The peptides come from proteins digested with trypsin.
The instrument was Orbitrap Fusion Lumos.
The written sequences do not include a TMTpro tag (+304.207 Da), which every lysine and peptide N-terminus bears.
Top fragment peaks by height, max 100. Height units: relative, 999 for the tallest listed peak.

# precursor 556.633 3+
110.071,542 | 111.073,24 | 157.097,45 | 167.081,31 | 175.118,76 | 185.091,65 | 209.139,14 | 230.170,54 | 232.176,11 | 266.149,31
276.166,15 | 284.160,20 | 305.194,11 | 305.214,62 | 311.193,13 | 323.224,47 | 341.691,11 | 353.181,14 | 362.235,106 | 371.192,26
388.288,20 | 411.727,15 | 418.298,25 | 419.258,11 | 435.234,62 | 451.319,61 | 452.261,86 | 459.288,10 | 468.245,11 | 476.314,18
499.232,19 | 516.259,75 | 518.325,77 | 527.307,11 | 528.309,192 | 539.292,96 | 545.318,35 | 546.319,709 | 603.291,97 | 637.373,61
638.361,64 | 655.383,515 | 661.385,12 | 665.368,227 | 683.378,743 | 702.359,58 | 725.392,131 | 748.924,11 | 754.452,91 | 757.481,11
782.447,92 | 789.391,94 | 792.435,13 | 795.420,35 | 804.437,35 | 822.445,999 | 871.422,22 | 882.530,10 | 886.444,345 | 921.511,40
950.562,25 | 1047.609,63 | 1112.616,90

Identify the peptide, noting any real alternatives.
GPSHVPSVSPPM[+15.9949]R (confidence 0.99)

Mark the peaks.
110.071 [immonium H], 111.073 [immonium H iso1], 157.097 [int(PS-28)], 167.081 [int(PS-18)], 175.118 [y1], 185.091 [int(PS)], 266.149 [int(VPS-18)], 284.160 [int(VPS)], 305.214 [cleaved tag], 362.235 [b1], 371.192 [int(PSVS)], 452.261 [y4-64], 459.288 [b2], 468.245 [int(PSVSP)], 499.232 [y4-17], 516.259 [y4], 518.325 [a3], 528.309 [b3-18], 539.292 [y5-64], 546.319 [b3], 603.291 [y5], 638.361 [y6-64], 655.383 [a4], 665.368 [b4-18], 683.378 [b4], 702.359 [y6], 725.392 [y7-64], 754.452 [a5], 782.447 [b5], 789.391 [y7], 822.445 [y8-64], 886.444 [y8], 921.511 [y9-64]

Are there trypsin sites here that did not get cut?
None present.